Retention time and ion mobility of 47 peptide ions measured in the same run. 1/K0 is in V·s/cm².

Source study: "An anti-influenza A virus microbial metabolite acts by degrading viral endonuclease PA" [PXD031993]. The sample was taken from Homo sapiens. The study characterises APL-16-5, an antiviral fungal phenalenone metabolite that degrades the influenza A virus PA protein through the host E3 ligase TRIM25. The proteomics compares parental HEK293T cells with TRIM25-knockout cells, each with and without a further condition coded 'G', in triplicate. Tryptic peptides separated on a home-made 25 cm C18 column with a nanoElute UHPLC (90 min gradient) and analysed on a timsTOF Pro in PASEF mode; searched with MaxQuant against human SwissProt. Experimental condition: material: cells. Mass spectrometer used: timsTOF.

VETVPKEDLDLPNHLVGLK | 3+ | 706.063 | 52.7 min | 0.986
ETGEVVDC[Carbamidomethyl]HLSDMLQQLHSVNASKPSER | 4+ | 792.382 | 55.9 min | 1.018
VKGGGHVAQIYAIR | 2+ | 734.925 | 19.0 min | 1.022
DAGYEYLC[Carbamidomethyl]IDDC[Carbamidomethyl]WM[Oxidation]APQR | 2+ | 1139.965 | 65.3 min | 1.233
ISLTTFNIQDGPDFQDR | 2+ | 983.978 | 67.4 min | 1.162
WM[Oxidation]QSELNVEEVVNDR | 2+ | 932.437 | 53.1 min | 1.124
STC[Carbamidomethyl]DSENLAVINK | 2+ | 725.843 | 25.9 min | 1.009
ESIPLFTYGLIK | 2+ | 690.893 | 79.6 min | 0.985
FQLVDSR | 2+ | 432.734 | 28.4 min | 0.812
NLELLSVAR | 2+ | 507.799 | 51.2 min | 0.842
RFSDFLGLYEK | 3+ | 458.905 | 57.2 min | 0.788
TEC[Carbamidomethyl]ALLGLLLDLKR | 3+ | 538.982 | 83.2 min | 0.875
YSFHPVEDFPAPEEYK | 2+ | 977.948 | 50.7 min | 1.163
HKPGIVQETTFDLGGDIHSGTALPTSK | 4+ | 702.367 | 44.4 min | 0.992
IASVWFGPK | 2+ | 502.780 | 51.5 min | 0.827
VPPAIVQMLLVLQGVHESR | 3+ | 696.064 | 89.3 min | 0.970
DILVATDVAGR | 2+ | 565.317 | 41.8 min | 0.907
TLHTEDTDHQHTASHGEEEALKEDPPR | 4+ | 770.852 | 9.1 min | 0.991
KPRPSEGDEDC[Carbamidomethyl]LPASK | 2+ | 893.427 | 7.9 min | 1.110
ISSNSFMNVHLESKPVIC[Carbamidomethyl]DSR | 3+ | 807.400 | 45.1 min | 0.957
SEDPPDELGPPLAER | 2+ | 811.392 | 42.0 min | 1.029
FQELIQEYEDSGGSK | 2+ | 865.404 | 44.6 min | 1.079
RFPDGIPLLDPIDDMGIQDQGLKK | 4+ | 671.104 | 77.8 min | 0.934
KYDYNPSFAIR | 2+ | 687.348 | 34.9 min | 0.988
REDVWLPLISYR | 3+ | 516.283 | 69.7 min | 0.835
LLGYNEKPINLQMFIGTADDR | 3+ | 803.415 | 74.6 min | 0.952
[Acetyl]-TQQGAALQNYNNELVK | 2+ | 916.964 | 46.3 min | 1.215
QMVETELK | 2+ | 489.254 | 19.9 min | 0.862
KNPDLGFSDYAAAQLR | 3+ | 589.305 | 46.8 min | 0.907
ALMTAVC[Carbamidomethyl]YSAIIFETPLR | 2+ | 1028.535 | 85.5 min | 1.210
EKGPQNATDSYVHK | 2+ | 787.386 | 7.8 min | 1.032
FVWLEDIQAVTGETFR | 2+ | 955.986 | 85.7 min | 1.151
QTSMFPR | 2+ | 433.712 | 22.2 min | 0.801
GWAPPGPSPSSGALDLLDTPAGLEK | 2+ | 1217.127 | 77.3 min | 1.285
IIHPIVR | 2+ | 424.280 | 16.7 min | 0.842
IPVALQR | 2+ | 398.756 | 24.8 min | 0.774
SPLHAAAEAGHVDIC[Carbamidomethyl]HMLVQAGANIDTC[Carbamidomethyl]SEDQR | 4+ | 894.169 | 56.9 min | 1.107
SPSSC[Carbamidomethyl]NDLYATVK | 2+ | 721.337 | 25.6 min | 1.028
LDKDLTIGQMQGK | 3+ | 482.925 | 27.4 min | 0.800
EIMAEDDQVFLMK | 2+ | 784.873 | 59.5 min | 1.061
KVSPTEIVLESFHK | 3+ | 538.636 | 48.3 min | 0.868
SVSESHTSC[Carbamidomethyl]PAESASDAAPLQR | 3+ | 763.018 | 18.2 min | 0.920
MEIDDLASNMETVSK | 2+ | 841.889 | 54.8 min | 1.091
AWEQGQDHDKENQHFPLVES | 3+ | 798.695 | 34.5 min | 0.980
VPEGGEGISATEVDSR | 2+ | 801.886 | 24.7 min | 1.034
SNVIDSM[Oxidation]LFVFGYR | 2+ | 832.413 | 76.8 min | 1.078
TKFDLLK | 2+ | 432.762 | 29.6 min | 0.823